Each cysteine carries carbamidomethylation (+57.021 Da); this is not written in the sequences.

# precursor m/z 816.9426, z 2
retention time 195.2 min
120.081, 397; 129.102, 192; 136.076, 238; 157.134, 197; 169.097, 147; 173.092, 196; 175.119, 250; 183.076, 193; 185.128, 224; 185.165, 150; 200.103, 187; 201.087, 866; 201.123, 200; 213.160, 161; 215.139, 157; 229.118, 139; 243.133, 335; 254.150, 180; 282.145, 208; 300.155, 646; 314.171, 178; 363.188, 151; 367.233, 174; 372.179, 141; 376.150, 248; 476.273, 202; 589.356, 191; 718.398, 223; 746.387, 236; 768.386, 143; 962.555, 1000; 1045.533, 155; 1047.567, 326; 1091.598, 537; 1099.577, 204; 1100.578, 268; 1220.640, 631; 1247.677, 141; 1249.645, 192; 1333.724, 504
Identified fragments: 363.188 [y3+ +TDK]; 476.273 [y4+ +L]; 589.356 [y5+ +L]; 962.555 [y8+ +PYI]; 1091.598 [y9+ +E]; 1220.640 [y10+ +E]; 1333.724 [y11+ +L]; 201.087 [b2+ +EA]; 300.155 [b3+ +V]; 129.102 [y1-H2O+]; 183.076 [b2-H2O+]; 282.145 [b3-H2O+]; 173.092 [a2+]; 185.165 [VL-CO internal]; 213.160 [VL internal]; 215.139 [LT internal]; 243.133 [LE internal]; 372.179 [LEE internal]; 136.076 [Y immonium]
First choice: EAVLEEPYILLTDK [very strong]
Modified residues: none
Formula: C75H121N15O25
Theoretical neutral mass: 1631.8658 Da
Precursor mass error: +3.0 ppm
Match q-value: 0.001
Peptide ends: one end was not made by the enzyme
Order not shown by the fragments: E1-A2, P7-I9, T12-K14

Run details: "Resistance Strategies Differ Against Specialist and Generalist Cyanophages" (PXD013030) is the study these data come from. Conditions of this sample: organism: Synechococcus; treatment: cyanophage infection. Protein digestion was performed with trypsin. Spectra were acquired by HCD fragmentation; the instrument was Q Exactive.